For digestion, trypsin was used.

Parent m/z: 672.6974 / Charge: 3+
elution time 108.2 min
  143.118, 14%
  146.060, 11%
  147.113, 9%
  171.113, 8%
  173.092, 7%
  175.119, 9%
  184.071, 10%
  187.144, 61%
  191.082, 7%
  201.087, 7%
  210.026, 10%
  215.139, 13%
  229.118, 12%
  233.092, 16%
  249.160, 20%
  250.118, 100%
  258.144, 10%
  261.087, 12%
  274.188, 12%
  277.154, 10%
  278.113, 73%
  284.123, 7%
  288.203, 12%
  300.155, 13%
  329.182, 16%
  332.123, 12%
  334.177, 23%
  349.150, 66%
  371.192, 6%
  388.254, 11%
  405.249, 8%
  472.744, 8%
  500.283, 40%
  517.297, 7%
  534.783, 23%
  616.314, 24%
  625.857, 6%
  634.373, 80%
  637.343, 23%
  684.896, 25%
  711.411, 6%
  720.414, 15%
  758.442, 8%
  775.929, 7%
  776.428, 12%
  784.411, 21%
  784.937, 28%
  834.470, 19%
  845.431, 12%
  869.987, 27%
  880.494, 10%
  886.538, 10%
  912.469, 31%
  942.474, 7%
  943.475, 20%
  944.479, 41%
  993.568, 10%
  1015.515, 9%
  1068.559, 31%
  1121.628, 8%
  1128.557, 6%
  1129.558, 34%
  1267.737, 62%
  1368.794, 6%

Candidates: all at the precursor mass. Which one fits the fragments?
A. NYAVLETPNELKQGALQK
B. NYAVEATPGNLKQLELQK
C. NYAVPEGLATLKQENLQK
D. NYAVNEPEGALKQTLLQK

B, that is, NYAVEATPGNLKQLELQK.

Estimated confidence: 0.99
Assignments: 143.118 int(AV-CO); 147.113 y1; 171.113 int(AV); 173.092 int(AT); 201.087 int(EA); 229.118 int(VE); 250.118 a2; 258.144 y2-NH3; 261.087 b2-NH3; 278.113 b2; 300.155 int(AVE); 332.123 b3-NH3; 334.177 int(YAV); 349.150 b3; 371.192 int(QLE); 388.254 y3; 517.297 y4; 625.857 y11-NH3++; 634.373 y11++; 684.896 y12++; 711.411 y13-H2O++; 720.414 y13++; 758.442 y6; 775.929 y14-H2O++; 776.428 y14-NH3++; 784.937 y14++; 834.470 y15++; 869.987 y16++; 886.538 y7; 1267.737 y11; 1368.794 y12